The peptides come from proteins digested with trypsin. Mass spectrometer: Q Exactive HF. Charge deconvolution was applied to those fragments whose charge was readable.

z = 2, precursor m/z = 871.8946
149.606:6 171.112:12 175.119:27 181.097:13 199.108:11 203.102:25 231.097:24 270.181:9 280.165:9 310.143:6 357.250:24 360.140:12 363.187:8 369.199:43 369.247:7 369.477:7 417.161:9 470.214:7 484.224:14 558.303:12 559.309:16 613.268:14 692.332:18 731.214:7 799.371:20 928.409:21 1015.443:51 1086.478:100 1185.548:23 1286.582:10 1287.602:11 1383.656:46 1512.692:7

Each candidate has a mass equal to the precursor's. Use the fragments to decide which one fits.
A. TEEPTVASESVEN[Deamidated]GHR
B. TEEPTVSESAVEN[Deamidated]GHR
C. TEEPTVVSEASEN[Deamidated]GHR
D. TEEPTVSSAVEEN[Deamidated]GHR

A (TEEPTVASESVEN[Deamidated]GHR). b and y ions with a match: 14 for A, 12 for B, 12 for C and 12 for D.

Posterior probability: 99%
Peaks accounted for:
int. VA	171.112
y1	175.119
int. PT-H2O	181.097
int. PT	199.108
a2	203.102
b2	231.097
b3	360.140
y3	369.199
y4	484.224
y5	613.268
y13^2	692.332
y7	799.371
y8	928.409
y9	1015.443
y10	1086.478
y11	1185.548
y13	1383.656
y14	1512.692